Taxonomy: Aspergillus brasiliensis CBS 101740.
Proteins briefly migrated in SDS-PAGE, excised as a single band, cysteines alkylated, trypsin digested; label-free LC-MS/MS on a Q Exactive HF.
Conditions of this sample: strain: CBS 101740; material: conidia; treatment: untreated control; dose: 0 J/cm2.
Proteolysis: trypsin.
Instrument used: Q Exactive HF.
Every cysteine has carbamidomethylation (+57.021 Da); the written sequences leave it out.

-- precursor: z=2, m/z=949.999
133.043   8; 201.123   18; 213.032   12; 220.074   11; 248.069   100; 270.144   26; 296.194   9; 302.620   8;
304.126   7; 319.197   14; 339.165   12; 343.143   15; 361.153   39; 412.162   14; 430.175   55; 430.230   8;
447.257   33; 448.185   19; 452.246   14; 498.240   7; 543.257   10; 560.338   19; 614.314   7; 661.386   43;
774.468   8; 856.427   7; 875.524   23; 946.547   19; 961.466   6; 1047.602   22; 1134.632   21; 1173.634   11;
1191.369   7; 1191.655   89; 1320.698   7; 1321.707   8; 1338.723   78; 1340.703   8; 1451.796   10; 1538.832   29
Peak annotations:
- imm C(cam), 133.043
- internal-IS, 201.123
- a2, 220.074
- b2, 248.069
- y3, 319.197
- b3-H2O, 343.143
- b3, 361.153
- b4-H2O, 430.175
- y4-NH3, 430.230
- y4, 447.257
- b4, 448.185
- b5-H2O, 543.257
- y5, 560.338
- y6, 661.386
- y7, 774.468
- y8, 875.524
- y9, 946.547
- y10, 1047.602
- y11, 1134.632
- y12-H2O, 1173.634
- y12, 1191.655
- y13-NH3, 1321.707
- y13, 1338.723
- y14, 1451.796
- y15, 1538.832
Proposed peptide: SCISLFGSTATITIQATK (confidence 0.99)
Elemental formula: C82H139N21O28S
Monoisotopic mass: 1897.9819 Da
Matched intensity: 83%
Bonds covered: 14 of 17
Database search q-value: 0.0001
Protein's organism: Aspergillus brasiliensis